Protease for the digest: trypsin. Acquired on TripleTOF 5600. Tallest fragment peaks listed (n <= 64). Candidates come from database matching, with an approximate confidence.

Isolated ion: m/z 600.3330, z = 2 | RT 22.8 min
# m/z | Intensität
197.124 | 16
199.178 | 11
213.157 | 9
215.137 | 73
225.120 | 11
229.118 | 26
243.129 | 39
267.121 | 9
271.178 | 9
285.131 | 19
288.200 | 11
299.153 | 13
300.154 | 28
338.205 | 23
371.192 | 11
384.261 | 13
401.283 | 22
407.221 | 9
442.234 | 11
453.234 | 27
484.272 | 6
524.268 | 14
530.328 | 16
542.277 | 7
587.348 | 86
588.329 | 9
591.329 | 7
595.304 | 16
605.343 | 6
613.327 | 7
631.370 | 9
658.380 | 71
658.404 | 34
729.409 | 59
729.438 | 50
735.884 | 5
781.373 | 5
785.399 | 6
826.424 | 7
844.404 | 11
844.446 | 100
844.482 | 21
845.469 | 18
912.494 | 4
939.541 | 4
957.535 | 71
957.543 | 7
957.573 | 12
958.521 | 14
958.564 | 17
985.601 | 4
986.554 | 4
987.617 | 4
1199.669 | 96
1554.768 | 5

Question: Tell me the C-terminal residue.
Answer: R = arginine.

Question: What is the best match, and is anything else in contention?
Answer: EILDAAGELLR - firm

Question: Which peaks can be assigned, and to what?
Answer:
m/z 288.20: y2
m/z 401.28: y3
m/z 530.33: y4
m/z 587.35: y5
m/z 658.38: y6
m/z 729.44: y7
m/z 844.45: y8
m/z 957.54: y9
m/z 243.13: b2
m/z 542.28: b5
m/z 613.33: b6
m/z 271.18: y2-NH3
m/z 384.26: y3-NH3
m/z 826.42: y8-H2O
m/z 939.54: y9-H2O
m/z 225.12: b2-H2O
m/z 338.21: b3-H2O
m/z 453.23: b4-H2O
m/z 524.27: b5-H2O
m/z 595.30: b6-H2O
m/z 781.37: b8-H2O
m/z 215.14: a2
m/z 591.33: parent-H2O 2+
m/z 229.12: int(LD)
m/z 300.15: int(LDA)
m/z 371.19: int(LDAA)